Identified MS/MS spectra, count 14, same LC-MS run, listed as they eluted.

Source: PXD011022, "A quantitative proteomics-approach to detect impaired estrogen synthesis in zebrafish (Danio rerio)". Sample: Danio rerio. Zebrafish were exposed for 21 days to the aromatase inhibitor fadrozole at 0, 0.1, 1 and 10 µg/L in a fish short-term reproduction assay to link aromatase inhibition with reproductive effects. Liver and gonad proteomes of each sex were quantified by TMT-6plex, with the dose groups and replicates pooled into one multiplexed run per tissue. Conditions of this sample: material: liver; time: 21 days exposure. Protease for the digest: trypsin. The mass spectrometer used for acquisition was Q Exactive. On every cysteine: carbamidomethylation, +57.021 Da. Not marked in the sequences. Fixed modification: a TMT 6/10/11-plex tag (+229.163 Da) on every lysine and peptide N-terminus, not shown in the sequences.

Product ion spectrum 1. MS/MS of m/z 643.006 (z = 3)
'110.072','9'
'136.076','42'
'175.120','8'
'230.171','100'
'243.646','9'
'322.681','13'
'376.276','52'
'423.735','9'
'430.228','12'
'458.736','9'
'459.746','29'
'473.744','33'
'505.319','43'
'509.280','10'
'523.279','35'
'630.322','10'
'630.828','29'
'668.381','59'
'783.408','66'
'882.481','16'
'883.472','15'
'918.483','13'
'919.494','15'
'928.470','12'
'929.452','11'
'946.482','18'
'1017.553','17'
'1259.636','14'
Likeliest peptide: REEQSSVVDYEK
ID confidence: 0.99
Mods: only the fixed ones
Fragment ions:
'110.072','9' = unknown
'136.076','42' = Y immonium
'175.120','8' = unknown
'230.171','100' = intact tag
'243.646','9' = unknown
'322.681','13' = b3 2+
'376.276','52' = y1
'423.735','9' = unknown
'430.228','12' = b5 2+
'458.736','9' = unknown
'459.746','29' = unknown
'473.744','33' = b6 2+
'505.319','43' = y2
'509.280','10' = unknown
'523.279','35' = b7 2+
'630.322','10' = b9 2+
'630.828','29' = unknown
'668.381','59' = y3
'783.408','66' = y4
'882.481','16' = y5
'883.472','15' = unknown
'918.483','13' = a6
'919.494','15' = a6 13C
'928.470','12' = b6-H2O
'929.452','11' = b6-NH3
'946.482','18' = b6
'1017.553','17' = unknown
'1259.636','14' = b9

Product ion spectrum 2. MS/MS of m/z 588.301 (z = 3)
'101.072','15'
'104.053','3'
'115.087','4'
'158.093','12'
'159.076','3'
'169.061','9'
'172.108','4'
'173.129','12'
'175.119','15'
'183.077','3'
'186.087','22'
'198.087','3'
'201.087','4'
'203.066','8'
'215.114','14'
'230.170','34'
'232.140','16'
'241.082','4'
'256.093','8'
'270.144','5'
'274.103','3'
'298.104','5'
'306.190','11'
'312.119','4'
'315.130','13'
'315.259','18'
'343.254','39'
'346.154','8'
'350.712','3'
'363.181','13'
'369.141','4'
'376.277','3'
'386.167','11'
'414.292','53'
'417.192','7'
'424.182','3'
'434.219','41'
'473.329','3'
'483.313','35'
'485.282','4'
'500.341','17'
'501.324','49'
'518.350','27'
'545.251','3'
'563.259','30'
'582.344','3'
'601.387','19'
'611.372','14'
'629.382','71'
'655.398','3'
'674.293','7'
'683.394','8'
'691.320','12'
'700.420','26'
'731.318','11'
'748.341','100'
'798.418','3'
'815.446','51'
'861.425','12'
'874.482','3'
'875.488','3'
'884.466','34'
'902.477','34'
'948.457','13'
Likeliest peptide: IASQADSIGQEAMGR
ID confidence: 0.99
Mods: only the fixed ones
Fragment ions:
'101.072','15' = Q immonium
'104.053','3' = M immonium
'115.087','4' = unknown
'158.093','12' = y1-NH3
'159.076','3' = AS internal
'169.061','9' = unknown
'172.108','4' = unknown
'173.129','12' = unknown
'175.119','15' = y1
'183.077','3' = EA-H2O internal
'186.087','22' = GQ internal
'198.087','3' = unknown
'201.087','4' = EA internal
'203.066','8' = DS internal
'215.114','14' = y2-NH3
'230.170','34' = intact tag
'232.140','16' = y2
'241.082','4' = unknown
'256.093','8' = ADS-H2O internal
'270.144','5' = unknown
'274.103','3' = ADS internal
'298.104','5' = unknown
'306.190','11' = unknown
'312.119','4' = unknown
'315.130','13' = QAD internal
'315.259','18' = a1
'343.254','39' = b1
'346.154','8' = y3-NH3
'350.712','3' = unknown
'363.181','13' = y3
'369.141','4' = unknown
'376.277','3' = unknown
'386.167','11' = GQEA internal
'414.292','53' = b2
'417.192','7' = y4-NH3
'424.182','3' = unknown
'434.219','41' = y4
'473.329','3' = a3
'483.313','35' = b3-H2O
'485.282','4' = unknown
'500.341','17' = unknown
'501.324','49' = b3
'518.350','27' = unknown
'545.251','3' = y5-H2O
'563.259','30' = y5
'582.344','3' = unknown
'601.387','19' = a4
'611.372','14' = b4-H2O
'629.382','71' = b4
'655.398','3' = unknown
'674.293','7' = y6-NH3
'683.394','8' = b5-NH3
'691.320','12' = y6
'700.420','26' = b5
'731.318','11' = y7-NH3
'748.341','100' = y7
'798.418','3' = b6-NH3
'815.446','51' = b6
'861.425','12' = y8
'874.482','3' = a7
'875.488','3' = a7 13C
'884.466','34' = b7-H2O
'902.477','34' = b7
'948.457','13' = y9

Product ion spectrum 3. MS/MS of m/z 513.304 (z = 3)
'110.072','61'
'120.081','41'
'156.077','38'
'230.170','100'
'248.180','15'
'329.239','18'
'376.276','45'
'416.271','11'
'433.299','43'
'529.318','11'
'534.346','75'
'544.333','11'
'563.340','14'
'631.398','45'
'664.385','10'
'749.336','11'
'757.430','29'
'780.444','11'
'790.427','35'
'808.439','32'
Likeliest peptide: VSFTGSVPTGK
ID confidence: 0.99
Mods: only the fixed ones
Fragment ions:
'110.072','61' = unknown
'120.081','41' = F immonium
'156.077','38' = unknown
'230.170','100' = intact tag
'248.180','15' = unknown
'329.239','18' = b1
'376.276','45' = y1
'416.271','11' = b2
'433.299','43' = y2
'529.318','11' = unknown
'534.346','75' = y3
'544.333','11' = unknown
'563.340','14' = b3
'631.398','45' = y4
'664.385','10' = b4
'749.336','11' = unknown
'757.430','29' = unknown
'780.444','11' = a6
'790.427','35' = b6-H2O
'808.439','32' = b6

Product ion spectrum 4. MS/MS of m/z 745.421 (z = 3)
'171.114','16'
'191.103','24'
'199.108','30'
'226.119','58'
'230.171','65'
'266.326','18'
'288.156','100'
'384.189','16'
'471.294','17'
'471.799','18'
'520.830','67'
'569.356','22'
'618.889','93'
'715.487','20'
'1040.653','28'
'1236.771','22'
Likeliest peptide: GAKPEVPVMPQGTPVPTA
ID confidence: 0.90
Mods: only the fixed ones
Fragment ions:
'171.114','16' = TP-CO internal
'191.103','24' = y2
'199.108','30' = TP internal
'226.119','58' = PQ internal
'230.171','65' = intact tag
'266.326','18' = unknown
'288.156','100' = y3
'384.189','16' = PQGT internal
'471.294','17' = b5 2+
'471.799','18' = b5 2+ 13C
'520.830','67' = b6 2+
'569.356','22' = b7 2+
'618.889','93' = b8 2+
'715.487','20' = b3
'1040.653','28' = b6
'1236.771','22' = b8

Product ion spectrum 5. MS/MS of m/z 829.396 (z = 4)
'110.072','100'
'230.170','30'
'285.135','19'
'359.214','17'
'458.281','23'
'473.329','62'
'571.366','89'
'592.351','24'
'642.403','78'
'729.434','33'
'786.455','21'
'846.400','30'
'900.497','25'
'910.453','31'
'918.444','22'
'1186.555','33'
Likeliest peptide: EVIASGNTEEGNYGEVIHFECASSEK
ID confidence: 0.90
Mods: only the fixed ones
Fragment ions:
'110.072','100' = H immonium
'230.170','30' = intact tag
'285.135','19' = HF internal
'359.214','17' = b1
'458.281','23' = b2
'473.329','62' = unknown
'571.366','89' = b3
'592.351','24' = y3
'642.403','78' = b4
'729.434','33' = b5
'786.455','21' = b6
'846.400','30' = unknown
'900.497','25' = b7
'910.453','31' = y6
'918.444','22' = unknown
'1186.555','33' = y8

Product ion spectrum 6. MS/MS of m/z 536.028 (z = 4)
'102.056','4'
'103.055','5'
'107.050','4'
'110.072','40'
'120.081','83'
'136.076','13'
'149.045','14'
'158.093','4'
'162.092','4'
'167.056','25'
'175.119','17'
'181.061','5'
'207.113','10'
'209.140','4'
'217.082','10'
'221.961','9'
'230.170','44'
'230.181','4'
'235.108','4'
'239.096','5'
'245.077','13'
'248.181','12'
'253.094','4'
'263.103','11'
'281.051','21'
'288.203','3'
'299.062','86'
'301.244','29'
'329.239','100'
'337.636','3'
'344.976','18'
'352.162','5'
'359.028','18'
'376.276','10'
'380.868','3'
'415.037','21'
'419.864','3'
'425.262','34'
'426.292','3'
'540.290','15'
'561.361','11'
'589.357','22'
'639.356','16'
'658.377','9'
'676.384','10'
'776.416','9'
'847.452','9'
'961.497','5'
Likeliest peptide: VPYSFDELNAHVDHIR
ID confidence: 0.99
Mods: only the fixed ones
Fragment ions:
'102.056','4' = E immonium
'103.055','5' = unknown
'107.050','4' = unknown
'110.072','40' = H immonium
'120.081','83' = F immonium
'136.076','13' = Y immonium
'149.045','14' = unknown
'158.093','4' = y1-NH3
'162.092','4' = unknown
'167.056','25' = unknown
'175.119','17' = y1
'181.061','5' = unknown
'207.113','10' = SF-CO internal
'209.140','4' = unknown
'217.082','10' = DE-CO internal
'221.961','9' = unknown
'230.170','44' = intact tag
'230.181','4' = unknown
'235.108','4' = SF internal
'239.096','5' = unknown
'245.077','13' = DE internal
'248.181','12' = unknown
'253.094','4' = DH internal
'263.103','11' = FD internal
'281.051','21' = unknown
'288.203','3' = y2
'299.062','86' = unknown
'301.244','29' = a1
'329.239','100' = b1
'337.636','3' = unknown
'344.976','18' = unknown
'352.162','5' = HVD internal
'359.028','18' = unknown
'376.276','10' = unknown
'380.868','3' = unknown
'415.037','21' = unknown
'419.864','3' = unknown
'425.262','34' = y3
'426.292','3' = b2
'540.290','15' = y4
'561.361','11' = a3
'589.357','22' = b3
'639.356','16' = y5
'658.377','9' = b4-H2O
'676.384','10' = b4
'776.416','9' = y6
'847.452','9' = y7
'961.497','5' = y8

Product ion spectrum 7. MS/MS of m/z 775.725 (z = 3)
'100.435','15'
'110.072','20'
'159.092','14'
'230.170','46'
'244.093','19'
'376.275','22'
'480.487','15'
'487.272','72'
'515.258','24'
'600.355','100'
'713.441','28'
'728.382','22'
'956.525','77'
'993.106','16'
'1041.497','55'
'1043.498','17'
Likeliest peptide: EQIIQDLSQPGISGDNPER
ID confidence: 0.90
Mods: only the fixed ones
Fragment ions:
'100.435','15' = unknown
'110.072','20' = unknown
'159.092','14' = unknown
'230.170','46' = intact tag
'244.093','19' = QD internal
'376.275','22' = unknown
'480.487','15' = unknown
'487.272','72' = b2
'515.258','24' = y4
'600.355','100' = b3
'713.441','28' = b4
'728.382','22' = unknown
'956.525','77' = b6
'993.106','16' = unknown
'1041.497','55' = y10
'1043.498','17' = unknown

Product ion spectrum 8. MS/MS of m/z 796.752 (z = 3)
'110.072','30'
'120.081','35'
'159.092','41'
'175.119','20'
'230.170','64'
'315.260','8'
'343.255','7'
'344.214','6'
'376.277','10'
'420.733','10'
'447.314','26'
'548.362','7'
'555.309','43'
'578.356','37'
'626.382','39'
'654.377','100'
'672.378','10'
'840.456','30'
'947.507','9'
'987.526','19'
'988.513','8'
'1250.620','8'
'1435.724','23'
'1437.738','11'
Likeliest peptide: GGPNVWFVSNIDGTHMAK
ID confidence: 0.99
Mods: only the fixed ones
Fragment ions:
'110.072','30' = H immonium
'120.081','35' = F immonium
'159.092','41' = W immonium
'175.119','20' = unknown
'230.170','64' = intact tag
'315.260','8' = unknown
'343.255','7' = unknown
'344.214','6' = b2
'376.277','10' = y1
'420.733','10' = unknown
'447.314','26' = y2
'548.362','7' = unknown
'555.309','43' = b4
'578.356','37' = y3
'626.382','39' = a5
'654.377','100' = b5
'672.378','10' = unknown
'840.456','30' = b6
'947.507','9' = unknown
'987.526','19' = b7
'988.513','8' = y7
'1250.620','8' = unknown
'1435.724','23' = unknown
'1437.738','11' = unknown

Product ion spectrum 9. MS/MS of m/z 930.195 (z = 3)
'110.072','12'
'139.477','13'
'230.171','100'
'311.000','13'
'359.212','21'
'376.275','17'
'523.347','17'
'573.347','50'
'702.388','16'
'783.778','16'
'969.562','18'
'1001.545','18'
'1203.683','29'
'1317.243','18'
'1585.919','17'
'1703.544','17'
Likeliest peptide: ELTELGEQVKPHFEGIFK
ID confidence: 0.90
Mods: only the fixed ones
Fragment ions:
'110.072','12' = H immonium
'139.477','13' = unknown
'230.171','100' = intact tag
'311.000','13' = unknown
'359.212','21' = b1
'376.275','17' = y1
'523.347','17' = y2
'573.347','50' = b3
'702.388','16' = b4
'783.778','16' = unknown
'969.562','18' = y6
'1001.545','18' = b7
'1203.683','29' = y8
'1317.243','18' = unknown
'1585.919','17' = b10
'1703.544','17' = unknown

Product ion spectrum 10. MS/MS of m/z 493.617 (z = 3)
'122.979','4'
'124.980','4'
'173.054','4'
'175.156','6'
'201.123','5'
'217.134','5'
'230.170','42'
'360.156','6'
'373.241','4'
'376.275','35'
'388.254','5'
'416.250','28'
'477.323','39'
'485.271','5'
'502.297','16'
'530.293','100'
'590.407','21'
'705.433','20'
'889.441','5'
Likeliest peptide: WNPFDLTK
ID confidence: 0.99
Mods: only the fixed ones
Fragment ions:
'122.979','4' = unknown
'124.980','4' = unknown
'173.054','4' = unknown
'175.156','6' = unknown
'201.123','5' = unknown
'217.134','5' = unknown
'230.170','42' = intact tag
'360.156','6' = PFD internal
'373.241','4' = unknown
'376.275','35' = y1
'388.254','5' = a1
'416.250','28' = b1
'477.323','39' = y2
'485.271','5' = unknown
'502.297','16' = a2
'530.293','100' = b2
'590.407','21' = y3
'705.433','20' = y4
'889.441','5' = b5

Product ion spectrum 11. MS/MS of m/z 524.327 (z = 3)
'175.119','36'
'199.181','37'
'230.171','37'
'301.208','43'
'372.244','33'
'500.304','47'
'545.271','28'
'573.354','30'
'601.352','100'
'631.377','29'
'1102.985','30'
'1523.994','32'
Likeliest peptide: AAQTLLLTELIR
ID confidence: 0.99
Mods: only the fixed ones
Fragment ions:
'175.119','36' = y1
'199.181','37' = unknown
'230.171','37' = intact tag
'301.208','43' = b1
'372.244','33' = b2
'500.304','47' = b3
'545.271','28' = unknown
'573.354','30' = a4
'601.352','100' = b4
'631.377','29' = y5
'1102.985','30' = unknown
'1523.994','32' = unknown

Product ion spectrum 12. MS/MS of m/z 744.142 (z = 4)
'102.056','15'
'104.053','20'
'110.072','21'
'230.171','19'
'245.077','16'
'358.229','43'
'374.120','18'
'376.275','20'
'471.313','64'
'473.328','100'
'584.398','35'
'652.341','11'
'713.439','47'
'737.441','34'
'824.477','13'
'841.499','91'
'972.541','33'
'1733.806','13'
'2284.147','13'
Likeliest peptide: QIIEQMVIDEELLGDGHSYTPK
ID confidence: 0.99
Mods: only the fixed ones
Fragment ions:
'102.056','15' = E immonium
'104.053','20' = M immonium
'110.072','21' = H immonium
'230.171','19' = intact tag
'245.077','16' = DE internal
'358.229','43' = b1
'374.120','18' = DEE internal
'376.275','20' = y1
'471.313','64' = b2
'473.328','100' = y2
'584.398','35' = b3
'652.341','11' = y10 2+
'713.439','47' = b4
'737.441','34' = y4
'824.477','13' = y5
'841.499','91' = b5
'972.541','33' = b6
'1733.806','13' = unknown
'2284.147','13' = unknown

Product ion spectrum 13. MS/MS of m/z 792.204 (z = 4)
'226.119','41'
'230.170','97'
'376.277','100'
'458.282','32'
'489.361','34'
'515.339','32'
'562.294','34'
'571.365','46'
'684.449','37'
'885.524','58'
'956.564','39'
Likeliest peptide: EVILSGGAINSPQLLLLSGVGNADELK
ID confidence: 0.90
Mods: only the fixed ones
Fragment ions:
'226.119','41' = PQ internal
'230.170','97' = intact tag
'376.277','100' = y1
'458.282','32' = b2
'489.361','34' = y2
'515.339','32' = unknown
'562.294','34' = unknown
'571.365','46' = b3
'684.449','37' = b4
'885.524','58' = b7
'956.564','39' = b8

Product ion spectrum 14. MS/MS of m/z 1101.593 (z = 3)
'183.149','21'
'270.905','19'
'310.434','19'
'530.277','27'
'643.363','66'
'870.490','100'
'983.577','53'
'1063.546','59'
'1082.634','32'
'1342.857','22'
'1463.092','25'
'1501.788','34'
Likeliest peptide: NADIINIVSGPITYTPDLLPMIGPHQGAR
ID confidence: 0.90
Mods: only the fixed ones
Fragment ions:
'183.149','21' = unknown
'270.905','19' = unknown
'310.434','19' = unknown
'530.277','27' = b3
'643.363','66' = b4
'870.490','100' = b6
'983.577','53' = b7
'1063.546','59' = y10
'1082.634','32' = b8
'1342.857','22' = unknown
'1463.092','25' = unknown
'1501.788','34' = y14